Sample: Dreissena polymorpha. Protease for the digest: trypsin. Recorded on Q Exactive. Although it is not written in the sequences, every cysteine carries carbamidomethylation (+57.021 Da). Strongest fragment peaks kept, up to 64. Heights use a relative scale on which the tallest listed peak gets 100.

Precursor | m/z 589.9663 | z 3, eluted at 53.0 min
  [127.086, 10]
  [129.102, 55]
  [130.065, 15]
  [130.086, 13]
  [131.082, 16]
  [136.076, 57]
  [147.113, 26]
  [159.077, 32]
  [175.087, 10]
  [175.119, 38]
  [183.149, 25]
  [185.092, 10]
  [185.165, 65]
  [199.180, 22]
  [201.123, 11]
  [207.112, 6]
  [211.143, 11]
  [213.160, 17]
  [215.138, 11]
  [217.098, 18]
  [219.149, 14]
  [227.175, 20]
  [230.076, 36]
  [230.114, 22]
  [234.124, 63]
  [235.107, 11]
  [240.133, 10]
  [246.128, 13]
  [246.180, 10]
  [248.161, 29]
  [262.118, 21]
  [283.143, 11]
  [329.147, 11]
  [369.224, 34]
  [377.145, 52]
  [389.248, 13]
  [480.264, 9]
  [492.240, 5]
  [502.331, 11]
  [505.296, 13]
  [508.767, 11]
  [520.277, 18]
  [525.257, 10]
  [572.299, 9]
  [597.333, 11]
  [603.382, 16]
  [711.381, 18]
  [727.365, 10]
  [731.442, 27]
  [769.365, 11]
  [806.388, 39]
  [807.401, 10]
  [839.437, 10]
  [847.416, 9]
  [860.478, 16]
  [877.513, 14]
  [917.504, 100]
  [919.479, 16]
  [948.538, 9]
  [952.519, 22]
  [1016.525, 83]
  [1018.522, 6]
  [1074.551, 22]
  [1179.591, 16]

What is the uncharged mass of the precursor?
1766.877 Da; that is (m/z − 1.00728) times 3.

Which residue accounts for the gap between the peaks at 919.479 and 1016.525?
The spacing comes out at 97.046. That corresponds to proline (P), residue mass 97.053.

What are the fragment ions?
- 147.113: y1
- 248.161: y2
- 505.296: y4
- 806.388: y7
- 919.479: y8
- 1016.525: y9
- 508.767: y9²⁺
- 1179.591: y10
- 213.160: b2
- 129.102: y1-H2O
- 130.086: y1-NH3
- 769.365: y13-H2O²⁺
- 185.165: a2
- 329.147: int. VND
- 377.145: int. NDF
- 136.076: Imm-Y

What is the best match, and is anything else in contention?
IVNDFYPLGEDEKTK, firm